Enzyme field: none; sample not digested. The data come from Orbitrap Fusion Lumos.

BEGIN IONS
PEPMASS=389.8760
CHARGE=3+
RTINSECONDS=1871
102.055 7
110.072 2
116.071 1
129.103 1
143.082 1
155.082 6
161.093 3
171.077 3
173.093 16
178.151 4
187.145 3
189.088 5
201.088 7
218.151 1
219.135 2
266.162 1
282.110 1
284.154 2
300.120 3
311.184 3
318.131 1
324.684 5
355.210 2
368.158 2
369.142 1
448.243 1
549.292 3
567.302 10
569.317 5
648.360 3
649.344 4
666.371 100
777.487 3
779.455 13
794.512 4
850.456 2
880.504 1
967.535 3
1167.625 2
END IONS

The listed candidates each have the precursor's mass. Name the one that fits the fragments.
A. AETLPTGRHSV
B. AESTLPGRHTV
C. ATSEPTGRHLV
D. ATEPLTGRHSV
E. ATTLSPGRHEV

B, peptide AESTLPGRHTV.

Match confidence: almost certain
Annotated peaks:
imm. E	102.06
imm. H	110.07
int(PG)	155.08
int(ST-CO)	161.09
int(ST-H2O)	171.08
a2	173.09
int(ST)	189.09
b2	201.09
y2	219.14
int(EST-H2O)	300.12
int(PGR)	311.18
int(EST)	318.13
y6-H2O²⁺	324.68
int(PGRH)	448.24
int(PGRHT)	549.29
y5	569.32
y6-H2O	648.36
y6-NH3	649.34
y6	666.37
y7	779.46
y8	880.50
y9	967.54